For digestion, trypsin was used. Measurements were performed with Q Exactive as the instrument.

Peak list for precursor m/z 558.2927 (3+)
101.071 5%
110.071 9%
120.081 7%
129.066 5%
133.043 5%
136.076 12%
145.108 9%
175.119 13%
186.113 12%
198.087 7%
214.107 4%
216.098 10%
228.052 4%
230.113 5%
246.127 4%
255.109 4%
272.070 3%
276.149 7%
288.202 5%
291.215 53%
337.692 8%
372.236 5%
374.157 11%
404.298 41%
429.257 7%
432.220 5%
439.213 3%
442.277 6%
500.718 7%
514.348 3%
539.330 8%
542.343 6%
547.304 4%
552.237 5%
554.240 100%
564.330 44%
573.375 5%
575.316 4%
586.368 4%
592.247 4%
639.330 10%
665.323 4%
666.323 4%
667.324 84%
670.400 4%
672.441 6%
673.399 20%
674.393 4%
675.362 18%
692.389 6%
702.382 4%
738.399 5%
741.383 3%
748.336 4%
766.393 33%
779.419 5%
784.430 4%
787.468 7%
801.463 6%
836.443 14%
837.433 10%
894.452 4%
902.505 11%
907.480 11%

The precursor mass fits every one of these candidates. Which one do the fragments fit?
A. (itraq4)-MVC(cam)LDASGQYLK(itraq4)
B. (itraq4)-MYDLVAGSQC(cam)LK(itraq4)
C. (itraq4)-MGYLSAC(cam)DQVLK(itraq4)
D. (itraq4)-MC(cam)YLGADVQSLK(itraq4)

Choose B, (itraq4)-MYDLVAGSQC(cam)LK(itraq4). The b and y ions that match come to 3 for A, 14 for B, 3 for C and 3 for D.

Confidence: 0.99
Peak identities:
- 101.071: Q immonium
- 129.066: int AG
- 133.043: C(cam) immonium
- 136.076: Y immonium
- 145.108: cleaved tag
- 198.087: int SQ-18
- 216.098: int SQ
- 276.149: b1
- 291.215: y1
- 404.298: y2
- 439.213: b2
- 547.304: y3-17
- 554.240: b3
- 564.330: y3
- 639.330: a4
- 667.324: b4
- 675.362: y4-17
- 692.389: y4
- 738.399: a5
- 766.393: b5
- 779.419: y5
- 836.443: y6
- 837.433: b6
- 894.452: b7
- 907.480: y7